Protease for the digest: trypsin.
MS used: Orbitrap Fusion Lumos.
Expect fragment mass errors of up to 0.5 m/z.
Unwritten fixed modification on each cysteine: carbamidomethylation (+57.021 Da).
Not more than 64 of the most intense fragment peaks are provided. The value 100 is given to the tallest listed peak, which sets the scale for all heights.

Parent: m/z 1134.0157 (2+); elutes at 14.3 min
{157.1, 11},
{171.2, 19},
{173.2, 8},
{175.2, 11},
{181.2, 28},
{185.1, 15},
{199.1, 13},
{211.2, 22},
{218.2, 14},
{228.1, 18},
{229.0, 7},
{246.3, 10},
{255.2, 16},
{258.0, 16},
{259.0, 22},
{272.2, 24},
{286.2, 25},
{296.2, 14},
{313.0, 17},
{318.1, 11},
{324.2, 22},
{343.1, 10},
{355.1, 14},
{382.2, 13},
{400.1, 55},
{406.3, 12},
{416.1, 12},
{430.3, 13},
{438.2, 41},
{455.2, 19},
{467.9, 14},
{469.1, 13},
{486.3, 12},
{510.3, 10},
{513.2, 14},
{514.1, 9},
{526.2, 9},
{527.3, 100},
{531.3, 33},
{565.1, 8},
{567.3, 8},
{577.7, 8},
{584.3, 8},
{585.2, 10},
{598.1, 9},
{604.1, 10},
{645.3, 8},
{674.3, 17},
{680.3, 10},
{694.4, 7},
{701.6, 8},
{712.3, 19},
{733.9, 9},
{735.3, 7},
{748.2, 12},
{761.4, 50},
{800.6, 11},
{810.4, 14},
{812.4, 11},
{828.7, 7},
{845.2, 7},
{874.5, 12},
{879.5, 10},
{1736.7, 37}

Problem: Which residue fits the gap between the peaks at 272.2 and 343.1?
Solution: It works out to 70.9, which fits alanine (A) (residue mass 71.0).

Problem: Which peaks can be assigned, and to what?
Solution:
y5: 527.3
b4: 400.1
y7: 761.4
y16: 1736.7
b5: 531.3
b3: 286.2
y2: 272.2
b7-NH3: 712.3
y6: 674.3
a3: 258.0
y2-NH3: 255.2
b5-H2O: 513.2
b8-H2O: 810.4
y4: 430.3
b4-H2O: 382.2
y8: 874.5
y1-H2O: 157.1
y1: 175.2
y5-NH3: 510.3
y3: 343.1
b2: 173.2

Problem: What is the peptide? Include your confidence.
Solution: DGINMPTVCTSGCLSFPSAPR
ID confidence: 0.99
Could also be: none

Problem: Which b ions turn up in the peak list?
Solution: b2, b3, b4 and b5.

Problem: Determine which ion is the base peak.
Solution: The peak at m/z 527.3 is y5: the last 5 residues (PSAPR), charge 1+.

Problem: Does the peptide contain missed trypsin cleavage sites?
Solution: Count: 0.

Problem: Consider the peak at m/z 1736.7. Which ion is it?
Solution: It is y16 at m/z 1736.7: the last 16 residues (PTVCTSGCLSFPSAPR), charge 1+.